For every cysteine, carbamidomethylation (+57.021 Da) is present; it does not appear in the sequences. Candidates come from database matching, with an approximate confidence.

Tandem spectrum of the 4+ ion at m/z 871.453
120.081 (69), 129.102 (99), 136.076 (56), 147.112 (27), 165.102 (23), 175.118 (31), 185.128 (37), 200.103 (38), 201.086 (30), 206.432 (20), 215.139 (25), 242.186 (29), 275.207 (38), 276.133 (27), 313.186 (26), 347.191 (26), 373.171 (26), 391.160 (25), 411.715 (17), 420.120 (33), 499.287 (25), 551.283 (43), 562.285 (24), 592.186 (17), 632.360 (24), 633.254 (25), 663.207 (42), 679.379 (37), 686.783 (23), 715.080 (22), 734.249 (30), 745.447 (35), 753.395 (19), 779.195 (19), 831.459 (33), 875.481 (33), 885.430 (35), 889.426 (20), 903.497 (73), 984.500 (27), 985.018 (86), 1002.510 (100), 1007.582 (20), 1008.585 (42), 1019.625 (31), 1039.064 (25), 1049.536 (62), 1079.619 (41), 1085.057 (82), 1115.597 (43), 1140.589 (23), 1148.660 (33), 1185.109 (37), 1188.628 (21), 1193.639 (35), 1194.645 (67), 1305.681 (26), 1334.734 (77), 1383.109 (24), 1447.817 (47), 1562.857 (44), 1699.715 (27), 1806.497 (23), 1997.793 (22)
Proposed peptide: IKATSEDGTVIAQAEYGSVDIGEEVLKKGFAEK (0.99)
Calculated mass: 3481.7828 Da
Organism: Homo sapiens
Measured neutral mass: 3481.783 Da
Residues whose order the peaks leave open: I1-K2, A3-V10, A12-Q13, G17-S18, G22-E23, V25-K27, G29-F30, A31-E32
Ion assignments: y1 (147.112); y3 (347.191); y5 (551.283); y6 (679.379); y9 (1019.625); y10 (1148.660); y12 (1334.734); y13 (1447.817); y14 (1562.857); y15++ (831.459); y17++ (903.497); y18++ (985.018); y19++ (1049.536); y20++ (1085.057); b2 (242.186); b10 (1002.510); b11 (1115.597); y1-H2O (129.102); b9-H2O (885.430); b10-H2O (984.500); IA internal (185.128); AQ internal (200.103); AE internal (201.086); GFA internal (276.133); IAQ internal (313.186); DGTV internal (373.171); imm(F) (120.081); imm(Y) (136.076)

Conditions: Organism: Homo sapiens. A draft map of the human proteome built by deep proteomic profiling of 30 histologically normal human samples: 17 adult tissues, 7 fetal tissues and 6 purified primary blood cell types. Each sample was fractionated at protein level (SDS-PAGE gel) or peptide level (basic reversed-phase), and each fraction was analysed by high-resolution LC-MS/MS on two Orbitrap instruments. The proteins had been digested by trypsin. Dissociation method: HCD.